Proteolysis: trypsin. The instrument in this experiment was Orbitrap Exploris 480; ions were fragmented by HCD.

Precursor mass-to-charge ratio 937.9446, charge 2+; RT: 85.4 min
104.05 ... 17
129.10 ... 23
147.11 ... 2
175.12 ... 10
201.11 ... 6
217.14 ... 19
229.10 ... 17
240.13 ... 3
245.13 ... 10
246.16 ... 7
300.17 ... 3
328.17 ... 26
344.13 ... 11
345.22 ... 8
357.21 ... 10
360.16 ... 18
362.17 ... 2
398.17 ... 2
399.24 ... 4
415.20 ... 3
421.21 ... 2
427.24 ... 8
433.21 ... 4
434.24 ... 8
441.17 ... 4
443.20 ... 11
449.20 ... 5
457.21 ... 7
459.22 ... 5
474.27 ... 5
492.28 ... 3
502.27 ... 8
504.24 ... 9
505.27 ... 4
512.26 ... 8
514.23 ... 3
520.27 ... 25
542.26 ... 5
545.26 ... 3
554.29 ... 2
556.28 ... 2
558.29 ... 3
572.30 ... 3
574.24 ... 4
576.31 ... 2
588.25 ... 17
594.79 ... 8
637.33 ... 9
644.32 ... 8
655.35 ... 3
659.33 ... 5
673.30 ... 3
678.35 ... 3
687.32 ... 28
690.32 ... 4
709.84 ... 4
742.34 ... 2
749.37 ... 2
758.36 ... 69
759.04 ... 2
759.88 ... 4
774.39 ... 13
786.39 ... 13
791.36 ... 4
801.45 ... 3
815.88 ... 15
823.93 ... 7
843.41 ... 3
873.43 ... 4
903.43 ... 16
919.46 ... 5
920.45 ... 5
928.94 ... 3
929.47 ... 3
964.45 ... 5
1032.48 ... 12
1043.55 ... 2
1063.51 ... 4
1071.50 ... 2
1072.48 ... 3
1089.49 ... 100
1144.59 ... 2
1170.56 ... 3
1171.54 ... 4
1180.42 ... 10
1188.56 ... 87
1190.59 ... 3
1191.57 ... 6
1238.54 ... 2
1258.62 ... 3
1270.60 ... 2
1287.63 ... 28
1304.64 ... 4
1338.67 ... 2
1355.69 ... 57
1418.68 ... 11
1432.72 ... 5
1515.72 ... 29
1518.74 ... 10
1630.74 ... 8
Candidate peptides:
- MLDPMVVGEEHYEVAR	very strong
Modifications: none
Chemical formula: C81H127N21O26S2
Calculated monoisotopic mass: 1873.8703 Da
Matched intensity: 67%
Bond coverage: 14 of 15
Residues the ladder does not order: M1-L2
Assignments: y9+ at 1089.49, y10+ at 1188.56, y13++ at 758.36, y13+ at 1515.72, b6+ at 687.32, y11+ at 1287.63, int PMV at 328.17, a2+ at 217.14, b3+ at 360.16, int PM at 229.10, b5+ at 588.25, imm. M at 104.05, y7+ at 903.43, y14++ at 815.88, y6+ at 774.39, b7+ at 786.39, y8+ at 1032.48, int DPM at 344.13, int DPMV at 443.20, y12+ at 1418.68, y1+ at 175.12, b2+ at 245.13, y5+ at 637.33, int PMVV at 427.24, y14+ at 1630.74, y3+ at 345.22, y10++ at 594.79, y11++ at 644.32, b4+ at 457.21, y2+ at 246.16, int PM-CO at 201.11, a6+ at 659.33, y4+ at 474.27, y10-NH3+ at 1171.54, y12++ at 709.84, p-H2O++ at 928.94, b8+ at 843.41, y10-H2O+ at 1170.56, y9++ at 545.26, b11+ at 1238.54, y11-NH3+ at 1270.60